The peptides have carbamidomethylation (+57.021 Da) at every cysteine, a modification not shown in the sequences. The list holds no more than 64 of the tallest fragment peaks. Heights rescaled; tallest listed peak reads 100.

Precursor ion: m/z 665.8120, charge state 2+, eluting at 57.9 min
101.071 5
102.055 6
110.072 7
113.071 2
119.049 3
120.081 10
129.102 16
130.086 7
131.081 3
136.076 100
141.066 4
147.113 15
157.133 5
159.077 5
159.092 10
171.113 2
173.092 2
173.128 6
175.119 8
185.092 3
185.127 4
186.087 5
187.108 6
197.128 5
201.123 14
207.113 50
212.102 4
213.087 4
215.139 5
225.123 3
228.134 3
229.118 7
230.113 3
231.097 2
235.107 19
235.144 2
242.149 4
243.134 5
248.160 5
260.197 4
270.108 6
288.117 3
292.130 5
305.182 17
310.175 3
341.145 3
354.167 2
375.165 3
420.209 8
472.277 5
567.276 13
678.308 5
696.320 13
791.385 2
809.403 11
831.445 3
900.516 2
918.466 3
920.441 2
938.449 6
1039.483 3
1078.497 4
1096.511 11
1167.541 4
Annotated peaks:
y1 +K: 147.113
y2 +T: 248.160
y3 +G: 305.182
y4 +D: 420.209
y5 +F: 567.276
y6 +E: 696.320
y7 +L: 809.403
y8 +E: 938.449
y10 +GT: 1096.511
y11 +A: 1167.541
b2 +YA: 235.107
b3 +G: 292.130
y1-18: 129.102
y1-17: 130.086
y6-18: 678.308
y7-18: 791.385
y8-18: 920.441
y10-18: 1078.497
b4-18: 375.165
a2: 207.113
internal GT-28: 131.081
internal GT-18: 141.066
internal GT: 159.077
internal AGT-18: 212.102
internal TE-18: 213.087
internal EL-28: 215.139
internal EL-18: 225.123
internal AGT: 230.113
internal TE: 231.097
internal EL: 243.134
internal GTE-18: 270.108
internal GTE: 288.117
immonium E: 102.055
immonium F: 120.081
immonium Y: 136.076
Proposed peptide: YAGTELEFDGTK 0.99
Mods: none; Monoisotopic mass: 1329.6089 Da; Share of listed intensity explained: 74%; Stretches of unproven order: none

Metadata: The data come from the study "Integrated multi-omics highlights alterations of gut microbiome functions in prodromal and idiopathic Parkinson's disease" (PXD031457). Sample details: organism: human gut metagenome; material: feces. Proteins were subjected to digestion with trypsin. Spectra from Q Exactive HF.